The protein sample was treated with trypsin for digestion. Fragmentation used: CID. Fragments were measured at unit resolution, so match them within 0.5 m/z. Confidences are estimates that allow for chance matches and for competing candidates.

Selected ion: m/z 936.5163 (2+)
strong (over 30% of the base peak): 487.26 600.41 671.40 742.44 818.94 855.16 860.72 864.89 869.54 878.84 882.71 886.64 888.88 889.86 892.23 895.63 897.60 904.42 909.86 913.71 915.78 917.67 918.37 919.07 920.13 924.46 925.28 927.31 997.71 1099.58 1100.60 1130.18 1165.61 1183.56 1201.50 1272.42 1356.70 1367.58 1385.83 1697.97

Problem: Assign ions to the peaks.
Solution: 671.40 = y6, 487.26 = y4, 1099.58 = y10, 1385.83 = b14, 927.31 = p-H2O²⁺, 600.41 = y5, 1697.97 = b17, 742.44 = y7, 1201.50 = b12, 1100.60 = y10 13C, 1356.70 = y13

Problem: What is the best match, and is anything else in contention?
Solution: GTLMLASVDELAAIQALR
How sure: near certain

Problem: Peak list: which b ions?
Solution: b12, b14 and b17.

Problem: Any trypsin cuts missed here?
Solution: Missed cleavages: none.

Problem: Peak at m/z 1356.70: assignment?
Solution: That peak, m/z 1356.70, is y13: the last 13 residues (ASVDELAAIQALR), charge 1+.

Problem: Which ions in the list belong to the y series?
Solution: y4, y5, y6, y7, y10 and y13.